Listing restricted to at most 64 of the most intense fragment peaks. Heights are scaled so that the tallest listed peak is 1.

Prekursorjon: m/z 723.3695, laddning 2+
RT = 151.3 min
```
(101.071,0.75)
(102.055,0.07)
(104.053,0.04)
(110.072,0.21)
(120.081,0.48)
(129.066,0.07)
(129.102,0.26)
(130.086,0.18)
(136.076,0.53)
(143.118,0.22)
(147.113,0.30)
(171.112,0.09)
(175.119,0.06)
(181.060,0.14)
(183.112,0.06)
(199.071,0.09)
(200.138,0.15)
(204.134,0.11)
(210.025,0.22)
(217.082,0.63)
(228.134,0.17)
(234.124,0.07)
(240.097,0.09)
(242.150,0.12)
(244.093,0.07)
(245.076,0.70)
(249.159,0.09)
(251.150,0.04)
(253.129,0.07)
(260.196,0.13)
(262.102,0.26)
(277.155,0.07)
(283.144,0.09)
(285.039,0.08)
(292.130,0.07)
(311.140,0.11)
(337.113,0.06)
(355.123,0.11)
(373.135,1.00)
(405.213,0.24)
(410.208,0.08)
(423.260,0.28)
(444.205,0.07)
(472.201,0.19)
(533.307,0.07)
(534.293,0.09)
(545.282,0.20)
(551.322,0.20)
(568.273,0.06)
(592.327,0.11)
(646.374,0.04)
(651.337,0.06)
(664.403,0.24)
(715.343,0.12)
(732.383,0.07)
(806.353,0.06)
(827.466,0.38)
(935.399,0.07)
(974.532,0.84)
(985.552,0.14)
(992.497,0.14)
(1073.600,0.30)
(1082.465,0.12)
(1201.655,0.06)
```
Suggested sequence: DEQVFYIQYLK (confident)
Theoretical neutral mass: 1444.7238 Da
Mass error: +0.4 ppm
Matched intensity: 74%
Protein: Mediator of RNA polymerase II transcription subunit 13-like (MED13L, Q71F56)
Position in protein: 1738-1748
Precursor neutral mass: 1444.724 Da
Order not shown by the fragments: D1-E2
Fragment ions:
147.11 y1
260.20 y2
423.26 y3
551.32 y4
664.40 y5
827.47 y6
974.53 y7
1073.60 y8
1201.66 y9
245.08 b2
373.14 b3
472.20 b4
129.10 y1-H2O
130.09 y1-NH3
533.31 y4-H2O
534.29 y4-NH3
355.12 b3-H2O
217.08 a2
444.21 a4
200.14 int QV-CO
228.13 int QV
242.15 int IQ
249.16 int YI-CO
277.16 int YI
283.14 int FY-CO
292.13 int QY
311.14 int FY
405.21 int YIQ
410.21 int VFY
568.27 int YIQY
101.07 Imm-Q
102.06 Imm-E
120.08 Imm-F
136.08 Imm-Y

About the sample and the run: Species of origin: Homo sapiens. The sample: strain: LoVo. Digestion: trypsin. Precursor fragmentation: HCD.